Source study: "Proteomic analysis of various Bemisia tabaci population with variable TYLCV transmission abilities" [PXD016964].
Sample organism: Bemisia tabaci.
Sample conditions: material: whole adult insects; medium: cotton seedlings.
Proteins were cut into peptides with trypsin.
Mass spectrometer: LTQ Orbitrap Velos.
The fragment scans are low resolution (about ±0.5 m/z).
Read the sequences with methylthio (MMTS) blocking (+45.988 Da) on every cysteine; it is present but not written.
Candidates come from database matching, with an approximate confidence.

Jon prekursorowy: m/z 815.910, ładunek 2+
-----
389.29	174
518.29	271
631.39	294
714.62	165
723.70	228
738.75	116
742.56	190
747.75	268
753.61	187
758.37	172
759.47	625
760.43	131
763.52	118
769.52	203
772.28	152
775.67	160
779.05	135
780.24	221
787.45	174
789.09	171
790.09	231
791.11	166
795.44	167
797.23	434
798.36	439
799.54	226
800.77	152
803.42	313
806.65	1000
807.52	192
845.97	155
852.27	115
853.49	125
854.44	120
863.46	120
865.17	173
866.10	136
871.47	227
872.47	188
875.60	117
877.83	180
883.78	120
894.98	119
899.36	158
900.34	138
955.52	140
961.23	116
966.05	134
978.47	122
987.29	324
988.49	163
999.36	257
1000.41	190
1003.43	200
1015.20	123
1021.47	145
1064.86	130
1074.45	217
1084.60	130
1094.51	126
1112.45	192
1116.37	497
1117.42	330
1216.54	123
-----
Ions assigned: 389.29 [y3 +VDR], 518.29 [y4 +E], 631.39 [y5 +L], 760.43 [y6 +Q[+0.9840]], 988.49 [y8 +DL], 1216.54 [y10 +VE], 759.47 [y13^2 +ATE], 758.37 [b7], 871.47 [b8 +L], 853.49 [b8-18], 806.65 [parent-18^2]
Likeliest peptide: LATEVEDLQ[+0.9840]LEVDR
Chance of being right: 0.65
Other possibilities: LATEVEDLQLEVDR as its M+1 isotope 0.35
Protein: Myosin heavy chain, muscle (BEMITA_LOCUS1370, A0A9P0A0Z4); Neutral mass: 1629.805 Da